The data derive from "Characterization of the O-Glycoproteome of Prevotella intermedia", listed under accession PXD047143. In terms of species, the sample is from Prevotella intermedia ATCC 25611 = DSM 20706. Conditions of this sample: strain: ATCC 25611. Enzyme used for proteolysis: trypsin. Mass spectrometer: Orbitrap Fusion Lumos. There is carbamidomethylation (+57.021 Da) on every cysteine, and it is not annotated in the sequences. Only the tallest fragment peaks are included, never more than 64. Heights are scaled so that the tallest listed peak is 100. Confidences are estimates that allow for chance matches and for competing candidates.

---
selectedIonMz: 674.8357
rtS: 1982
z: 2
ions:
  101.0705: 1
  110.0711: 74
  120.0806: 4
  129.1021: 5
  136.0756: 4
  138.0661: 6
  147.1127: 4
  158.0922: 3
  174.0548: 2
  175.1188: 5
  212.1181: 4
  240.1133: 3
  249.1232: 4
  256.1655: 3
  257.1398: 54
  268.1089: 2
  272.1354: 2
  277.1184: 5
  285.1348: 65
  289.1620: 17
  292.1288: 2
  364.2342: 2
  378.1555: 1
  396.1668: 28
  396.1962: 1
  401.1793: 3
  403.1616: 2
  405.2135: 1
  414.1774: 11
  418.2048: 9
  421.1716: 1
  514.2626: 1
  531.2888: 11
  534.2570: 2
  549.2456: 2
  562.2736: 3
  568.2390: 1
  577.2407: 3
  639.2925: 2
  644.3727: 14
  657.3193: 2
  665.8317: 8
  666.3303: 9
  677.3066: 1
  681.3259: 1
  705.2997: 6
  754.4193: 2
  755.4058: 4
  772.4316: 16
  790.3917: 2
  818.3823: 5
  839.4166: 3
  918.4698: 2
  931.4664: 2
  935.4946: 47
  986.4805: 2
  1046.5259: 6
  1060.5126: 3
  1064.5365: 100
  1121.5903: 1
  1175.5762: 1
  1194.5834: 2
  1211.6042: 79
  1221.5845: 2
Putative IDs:
1. HFEYQLLEGGR (99%)
Formula: C61H89N17O18
Error: -0.2 ppm
Bonds covered: 9 of 10
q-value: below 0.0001
Neutral mass: 1347.657 Da
Order not shown by the fragments: none
Fragment matches: 101.0705 imm(Q), 110.0711 imm(H), 120.0806 imm(F), 136.0756 imm(Y), 158.0922 y1-17, 175.1188 y1, 249.1232 FE-28 internal, 257.1398 a2, 272.1354 y3-17, 277.1184 FE internal, 285.1348 b2, 289.1620 y3, 292.1288 YQ internal, 396.1668 b3-18, 401.1793 y4-17, 403.1616 EYQ-18 internal, 405.2135 YQL internal, 414.1774 b3, 418.2048 y4, 421.1716 EYQ internal, 514.2626 y5-17, 531.2888 y5, 534.2570 EYQL internal, 549.2456 a4, 568.2390 FEYQ internal, 577.2407 b4, 644.3727 y6, 665.8317 parent-18^2+, 666.3303 parent-18^2+ M+1, 677.3066 a5, 705.2997 b5, 754.4193 y7-18, 755.4058 y7-17, 772.4316 y7, 790.3917 a6, 818.3823 b6, 918.4698 y8-17, 931.4664 b7, 935.4946 y8, 1046.5259 y9-18, 1060.5126 b8, 1064.5365 y9, 1194.5834 y10-17, 1211.6042 y10